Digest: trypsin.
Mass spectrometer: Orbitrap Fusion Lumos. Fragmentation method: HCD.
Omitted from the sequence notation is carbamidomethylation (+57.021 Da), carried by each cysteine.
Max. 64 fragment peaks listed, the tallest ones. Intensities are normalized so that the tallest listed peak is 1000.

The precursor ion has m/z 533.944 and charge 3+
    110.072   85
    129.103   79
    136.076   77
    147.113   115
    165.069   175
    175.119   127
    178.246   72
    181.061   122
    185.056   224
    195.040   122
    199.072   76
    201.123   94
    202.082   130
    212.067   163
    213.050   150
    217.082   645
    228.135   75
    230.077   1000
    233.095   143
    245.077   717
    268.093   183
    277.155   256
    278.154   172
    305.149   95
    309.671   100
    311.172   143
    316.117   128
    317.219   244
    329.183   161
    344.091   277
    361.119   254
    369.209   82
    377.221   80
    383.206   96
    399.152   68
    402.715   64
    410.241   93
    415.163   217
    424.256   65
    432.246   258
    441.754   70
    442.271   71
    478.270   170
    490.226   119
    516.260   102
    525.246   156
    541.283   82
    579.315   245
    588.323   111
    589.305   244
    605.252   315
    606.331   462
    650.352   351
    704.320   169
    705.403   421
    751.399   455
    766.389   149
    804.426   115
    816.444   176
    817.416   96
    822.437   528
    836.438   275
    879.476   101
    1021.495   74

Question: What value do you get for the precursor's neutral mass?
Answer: Mass (neutral) 1598.810 Da, computed as (m/z − 1.00728) × 3.

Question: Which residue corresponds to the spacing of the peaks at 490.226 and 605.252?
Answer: Gap: 115.026 | Match: aspartate (D) | Residue mass: 115.027

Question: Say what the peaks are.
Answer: 175.119 y1 +R, 490.226 y4 +EEG, 605.252 y5 +D, 704.320 y6 +V, 1021.495 y9 +GFL, 228.135 b2 +QV, 442.271 b4 +LT, 424.256 b4-H2O, 309.671 b6-H2O 2+, 766.389 b7-NH3, 383.206 b7-H2O 2+, 879.476 b8-NH3, 110.072 imm(H)

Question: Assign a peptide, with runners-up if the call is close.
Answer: QVLTHGFLVDEEGR 0.99
Likely also present: DEATAFDGLK, charge 2, m/z 533.76; its peaks: 147.113 y1, 245.077 b2, 317.219 y3, 432.246 y4, 579.315 y5, 650.352 y6, 751.399 y7, 822.437 y8